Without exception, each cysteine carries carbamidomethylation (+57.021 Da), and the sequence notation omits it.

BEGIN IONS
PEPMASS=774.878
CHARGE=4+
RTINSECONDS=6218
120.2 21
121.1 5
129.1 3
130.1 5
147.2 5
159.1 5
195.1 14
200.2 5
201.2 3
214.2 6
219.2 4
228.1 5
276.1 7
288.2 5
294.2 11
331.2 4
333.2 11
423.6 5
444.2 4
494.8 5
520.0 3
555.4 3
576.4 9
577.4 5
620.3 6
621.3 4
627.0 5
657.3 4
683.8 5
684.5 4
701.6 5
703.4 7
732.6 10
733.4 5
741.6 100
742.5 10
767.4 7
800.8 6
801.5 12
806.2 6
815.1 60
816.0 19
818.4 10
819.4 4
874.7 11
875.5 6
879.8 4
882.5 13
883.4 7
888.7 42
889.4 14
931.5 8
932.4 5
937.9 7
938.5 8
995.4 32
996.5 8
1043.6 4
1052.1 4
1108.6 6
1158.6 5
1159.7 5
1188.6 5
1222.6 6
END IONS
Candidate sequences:
1. HGVFTDRPGALTNDFFVNLLDM(ox)GTEWK	99%
Molecular formula: C140H206N36O42S; Cleavages seen: 18 of 26; Measured neutral mass: 3095.483 Da
Fragment matches: y1 147.2, y2 333.2, y5 620.3, y6 767.4, y7 882.5, y8 995.4, y9 1108.6, y10 1222.6, b2 195.1, b3 294.2, b6 657.3, b10^2+ 520.0, b11^2+ 576.4, b12^2+ 627.0, b13^2+ 683.8, b14^2+ 741.6, b15^2+ 815.1, b16^2+ 888.7, y1-NH3 130.1, y3-H2O 444.2, b3-H2O 276.1, b14-H2O^2+ 732.6, immonium F 120.2, immonium W 159.1, y7 isotope 883.4, y8 isotope 996.5

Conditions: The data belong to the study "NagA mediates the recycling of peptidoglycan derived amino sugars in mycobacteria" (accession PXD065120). Organism of origin: Mycolicibacterium smegmatis. Sample details: material: whole cells; medium: Middlebrook 7H9; time: mid-exponential phase (OD600 0.8); genotype: nagA deletion mutant. The digest was prepared with trypsin. Source instrument: Orbitrap Fusion. Fragment tolerance: 0.5 m/z.